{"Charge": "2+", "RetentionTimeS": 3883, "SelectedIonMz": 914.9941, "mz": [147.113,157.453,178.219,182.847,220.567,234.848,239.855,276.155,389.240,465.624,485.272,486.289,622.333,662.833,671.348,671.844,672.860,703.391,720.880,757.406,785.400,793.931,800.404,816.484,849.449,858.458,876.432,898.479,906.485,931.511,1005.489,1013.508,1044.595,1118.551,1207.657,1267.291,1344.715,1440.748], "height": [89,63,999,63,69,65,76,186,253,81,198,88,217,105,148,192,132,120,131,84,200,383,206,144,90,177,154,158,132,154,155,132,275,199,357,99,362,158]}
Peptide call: LEK[GG]HYLDINTVLEK, 99%
Chemical formula: C82H133N21O26
Mass error: +0.3 ppm
Backbone bonds with an ion: 11 of 13
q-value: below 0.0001
Peak annotations: 147.113 y1, 276.155 y2, 389.240 y3, 816.484 y7, 931.511 y8, 1044.595 y9, 1207.657 y10, 1344.715 y11, 672.860 y11++, 793.931 y12++, 858.458 y13++, 485.272 b3, 622.333 b4, 785.400 b5, 898.479 b6, 1013.508 b7, 671.348 b10++, 1440.748 b11, 720.880 b11++, 849.449 y13-H2O++, 662.833 b10-NH3++, 906.485 precursor-NH3++, 671.844 b10++ isotope

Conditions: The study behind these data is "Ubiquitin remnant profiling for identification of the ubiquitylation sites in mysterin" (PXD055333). This one is from Homo sapiens. Sample conditions: strain: HEK293T; material: cells; genotype: mysterin wild type overexpression; extract: K-ε-GG ubiquitin remnant peptide enrichment. enzyme=trypsin. Instrument and fragmentation method: Orbitrap Fusion Lumos, HCD.